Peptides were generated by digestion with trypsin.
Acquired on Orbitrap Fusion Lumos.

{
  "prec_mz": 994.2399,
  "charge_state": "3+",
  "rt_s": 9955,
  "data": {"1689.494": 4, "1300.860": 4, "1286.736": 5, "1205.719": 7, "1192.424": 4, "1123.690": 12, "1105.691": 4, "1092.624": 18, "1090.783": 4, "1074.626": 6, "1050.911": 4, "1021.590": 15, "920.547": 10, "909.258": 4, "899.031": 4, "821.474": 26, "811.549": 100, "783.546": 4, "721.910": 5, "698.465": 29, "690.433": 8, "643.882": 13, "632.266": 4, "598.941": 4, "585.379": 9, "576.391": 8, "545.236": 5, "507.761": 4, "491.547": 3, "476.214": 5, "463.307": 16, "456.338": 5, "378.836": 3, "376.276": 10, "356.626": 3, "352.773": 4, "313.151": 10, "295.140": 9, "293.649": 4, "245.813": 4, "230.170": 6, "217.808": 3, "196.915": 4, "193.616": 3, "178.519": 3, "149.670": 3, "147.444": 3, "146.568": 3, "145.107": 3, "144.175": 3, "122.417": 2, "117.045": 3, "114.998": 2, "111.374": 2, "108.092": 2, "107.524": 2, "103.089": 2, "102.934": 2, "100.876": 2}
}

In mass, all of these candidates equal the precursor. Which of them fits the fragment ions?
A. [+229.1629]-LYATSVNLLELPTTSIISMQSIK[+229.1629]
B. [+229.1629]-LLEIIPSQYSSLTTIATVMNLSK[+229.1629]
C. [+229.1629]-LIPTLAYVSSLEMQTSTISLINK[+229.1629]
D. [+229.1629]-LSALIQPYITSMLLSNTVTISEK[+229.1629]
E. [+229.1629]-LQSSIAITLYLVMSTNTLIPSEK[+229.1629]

Which one? B, [+229.1629]-LLEIIPSQYSSLTTIATVMNLSK[+229.1629]. b and y ions that find a matching peak: 2 for A, 14 for B, 3 for C, 1 for D and 1 for E.

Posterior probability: 99%
Peak assignments: 230.170 (intact tag), 295.140 (internal-PSQ-H2O), 313.151 (internal-PSQ), 376.276 (y1+), 456.338 (b2+), 463.307 (y2+), 476.214 (internal-PSQY), 576.391 (y3+), 585.379 (b3+), 690.433 (y4+), 698.465 (b4+), 811.549 (b5+), 821.474 (y5+), 920.547 (y6+), 1021.590 (y7+), 1074.626 (y8-H2O+), 1092.624 (y8+), 1105.691 (b8-H2O+), 1123.690 (b8+), 1205.719 (y9+)